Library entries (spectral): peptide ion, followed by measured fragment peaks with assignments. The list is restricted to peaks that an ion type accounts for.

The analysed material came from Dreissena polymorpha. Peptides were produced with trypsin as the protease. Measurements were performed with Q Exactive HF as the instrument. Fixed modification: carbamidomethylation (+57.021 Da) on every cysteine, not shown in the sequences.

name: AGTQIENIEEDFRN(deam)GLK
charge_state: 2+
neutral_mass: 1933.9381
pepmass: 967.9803
productMz: [147.113, 212.103, 230.114, 317.217, 340.163, 358.172, 419.202, 432.245, 697.309, 735.419, 850.435, 979.477, 1090.520, 1108.527, 1221.613, 1318.628, 1335.679, 1446.689, 1447.680, 1464.673, 1577.770, 1618.727]
i: [542, 839, 547, 455, 907, 491, 131, 354, 125, 628, 195, 192, 128, 933, 420, 133, 664, 152, 369, 999, 367, 341]
assignment: ["y1", "b3-H2O", "b3", "y3", "b4-H2O", "b4", "internal-DFR", "y4", "b7-NH3", "y6", "y7", "y8", "y9-H2O", "y9", "y10", "y11-NH3", "y11", "y12-H2O", "y12-NH3", "y12", "y13", "b14"]
Estimated confidence: confident, 99%